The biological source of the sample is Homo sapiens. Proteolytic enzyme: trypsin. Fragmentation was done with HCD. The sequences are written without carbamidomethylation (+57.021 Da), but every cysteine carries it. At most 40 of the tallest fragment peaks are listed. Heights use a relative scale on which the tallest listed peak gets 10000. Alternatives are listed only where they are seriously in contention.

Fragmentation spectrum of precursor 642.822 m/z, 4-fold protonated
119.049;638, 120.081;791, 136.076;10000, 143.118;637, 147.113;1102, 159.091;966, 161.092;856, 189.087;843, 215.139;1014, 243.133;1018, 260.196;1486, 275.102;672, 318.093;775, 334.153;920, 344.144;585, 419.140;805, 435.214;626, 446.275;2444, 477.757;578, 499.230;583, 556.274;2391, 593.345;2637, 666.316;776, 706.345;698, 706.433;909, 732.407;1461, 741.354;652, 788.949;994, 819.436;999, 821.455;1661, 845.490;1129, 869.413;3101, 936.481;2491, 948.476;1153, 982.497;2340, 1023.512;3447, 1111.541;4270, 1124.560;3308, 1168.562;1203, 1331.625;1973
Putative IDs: {"YPTHIEGALEYGITSDDIFWLK": "99%"}
Modified residues: none
Theoretical neutral mass: 2567.2584 Da
Protein's organism: Homo sapiens
Order taken from the database: Y1-H4, I5-E6, G7-A8, Y11-G12
Peak annotations: {"147.11": "y1", "260.20": "y2", "446.28": "y3", "593.35": "y4", "706.43": "y5", "821.46": "y6", "936.48": "y7", "1023.51": "y8", "1124.56": "y9", "499.23": "b4", "741.35": "b6", "869.41": "b8", "435.21": "b8++", "982.50": "b9", "1111.54": "b10", "556.27": "b10++", "1331.63": "b12", "666.32": "b12++", "161.09": "int. TS-CO", "189.09": "int. TS", "215.14": "int. IT", "243.13": "int. IE", "318.09": "int. SDD", "334.15": "int. FW", "344.14": "int. DDI", "419.14": "int. TSDD", "120.08": "immonium F", "136.08": "immonium Y", "159.09": "immonium W"}